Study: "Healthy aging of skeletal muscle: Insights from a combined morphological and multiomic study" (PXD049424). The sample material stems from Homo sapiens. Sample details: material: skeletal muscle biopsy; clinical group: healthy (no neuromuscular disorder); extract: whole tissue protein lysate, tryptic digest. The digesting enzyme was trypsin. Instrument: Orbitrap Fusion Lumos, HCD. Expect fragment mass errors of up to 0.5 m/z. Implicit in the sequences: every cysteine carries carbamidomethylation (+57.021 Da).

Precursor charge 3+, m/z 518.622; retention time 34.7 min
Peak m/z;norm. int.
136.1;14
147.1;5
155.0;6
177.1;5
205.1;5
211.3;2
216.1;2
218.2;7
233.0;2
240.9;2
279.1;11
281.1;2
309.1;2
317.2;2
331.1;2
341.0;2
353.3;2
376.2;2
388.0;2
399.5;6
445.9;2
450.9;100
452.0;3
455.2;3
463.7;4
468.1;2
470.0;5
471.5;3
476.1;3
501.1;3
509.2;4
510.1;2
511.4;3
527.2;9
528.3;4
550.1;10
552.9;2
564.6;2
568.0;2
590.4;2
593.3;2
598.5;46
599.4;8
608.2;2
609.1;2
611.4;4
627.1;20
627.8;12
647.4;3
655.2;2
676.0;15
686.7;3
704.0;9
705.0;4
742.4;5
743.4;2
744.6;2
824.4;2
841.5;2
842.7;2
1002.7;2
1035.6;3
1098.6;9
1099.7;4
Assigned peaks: 147.1 y1 | 177.1 a2 | 205.1 b2 | 218.2 y2 | 317.2 y3 | 527.2 y5 | 528.3 y5 M+1 | 550.1 y10²⁺ | 598.5 y11²⁺ | 627.1 y12²⁺ | 704.0 y14²⁺ | 742.4 y7 | 743.4 y7 M+1 | 841.5 y8 | 1098.6 y10 | 1099.7 y10 M+1
Proposed peptide: FGPGPPCVSKPLVAK (0.99)
Modifications: only the fixed ones
Calculated mass: 1552.8436 Da
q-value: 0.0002
Protein: Titin (TTN, Q8WZ42)
Species: Homo sapiens